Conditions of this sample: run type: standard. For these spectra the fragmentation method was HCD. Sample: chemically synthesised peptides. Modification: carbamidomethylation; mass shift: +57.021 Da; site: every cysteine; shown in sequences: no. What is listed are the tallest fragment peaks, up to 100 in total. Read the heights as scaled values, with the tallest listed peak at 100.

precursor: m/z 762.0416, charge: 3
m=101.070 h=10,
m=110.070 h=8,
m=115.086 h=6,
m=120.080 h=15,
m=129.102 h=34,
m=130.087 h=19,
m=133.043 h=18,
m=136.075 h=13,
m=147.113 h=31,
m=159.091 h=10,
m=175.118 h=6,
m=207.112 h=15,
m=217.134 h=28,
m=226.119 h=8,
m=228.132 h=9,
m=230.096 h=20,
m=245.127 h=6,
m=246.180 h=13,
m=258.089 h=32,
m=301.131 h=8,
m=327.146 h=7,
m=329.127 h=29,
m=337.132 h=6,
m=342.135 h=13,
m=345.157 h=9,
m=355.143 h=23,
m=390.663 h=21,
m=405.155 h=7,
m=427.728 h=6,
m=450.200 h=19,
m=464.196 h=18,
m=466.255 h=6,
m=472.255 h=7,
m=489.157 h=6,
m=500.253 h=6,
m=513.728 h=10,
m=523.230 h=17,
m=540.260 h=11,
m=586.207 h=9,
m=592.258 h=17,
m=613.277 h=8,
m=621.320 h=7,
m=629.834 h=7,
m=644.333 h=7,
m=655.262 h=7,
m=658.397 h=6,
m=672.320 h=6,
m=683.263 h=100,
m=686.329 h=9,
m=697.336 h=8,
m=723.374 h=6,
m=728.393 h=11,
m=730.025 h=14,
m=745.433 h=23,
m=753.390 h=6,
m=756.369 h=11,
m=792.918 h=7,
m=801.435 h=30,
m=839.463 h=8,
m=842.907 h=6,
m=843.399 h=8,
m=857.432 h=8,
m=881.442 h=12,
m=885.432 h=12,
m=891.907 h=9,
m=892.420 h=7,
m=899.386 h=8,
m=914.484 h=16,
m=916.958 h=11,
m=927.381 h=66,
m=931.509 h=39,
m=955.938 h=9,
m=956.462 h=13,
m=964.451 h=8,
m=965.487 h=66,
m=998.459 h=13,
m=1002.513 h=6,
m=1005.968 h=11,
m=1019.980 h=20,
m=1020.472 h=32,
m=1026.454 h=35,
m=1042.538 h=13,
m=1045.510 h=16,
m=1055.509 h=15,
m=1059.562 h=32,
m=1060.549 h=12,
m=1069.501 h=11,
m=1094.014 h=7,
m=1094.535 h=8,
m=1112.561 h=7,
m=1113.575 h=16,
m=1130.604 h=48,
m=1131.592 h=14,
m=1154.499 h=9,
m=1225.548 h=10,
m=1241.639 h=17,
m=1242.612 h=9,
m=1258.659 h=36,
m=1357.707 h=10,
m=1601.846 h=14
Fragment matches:
ion	m/z
b6	683.26
y16^2+	965.49
b8	927.38
y9	1130.60
y7	931.51
y10	1258.66
b9	1026.45
y1-H2O	129.10
PC internal	258.09
y8	1059.56
y1	147.11
y13^2+	801.44
CPA internal	329.13
PF-CO internal	217.13
y6	745.43
b3	355.14
b17^2+	1019.98
PC-CO internal	230.10
y1-NH3	130.09
Imm-C(cam)	133.04
y10-NH3	1241.64
b5	523.23
y17^2+	1045.51
y7-NH3	914.48
y9-NH3	1113.58
Imm-F	120.08
y13	1601.85
y2	246.18
a9	998.46
y8-NH3	1042.54
y14^2+	881.44
b18^2+	1069.50
y6-NH3	728.39
prec-NH3^3+	756.37
y15^2+	916.96
Imm-W	159.09
y11	1357.71
Imm-Q	101.07
b11	1225.55
b15^2+	891.91
b16^2+	955.94
VQ internal	228.13
PCPAC internal	586.21
b10	1154.50
y17^3+	697.34
a8	899.39
a3	327.15
y10-NH3^2+	621.32
a6	655.26
y13-NH3^2+	792.92
y18^2+	1094.01
y10^2+	629.83
PFVQ internal	472.26
CPF internal	405.16
b3-H2O	337.13
SRQQ internal	500.25
PF internal	245.13
y5	658.40
CPAC internal	489.16
y7^2+	466.26
Peptide matches: {"PPCPACPFVQAQWSRQQVK": "firm"}
Calculated mass: 2283.1041 Da
Share of listed intensity explained: 72%
Observed mass: 2283.103 Da
Residues the ladder does not order: P7-F8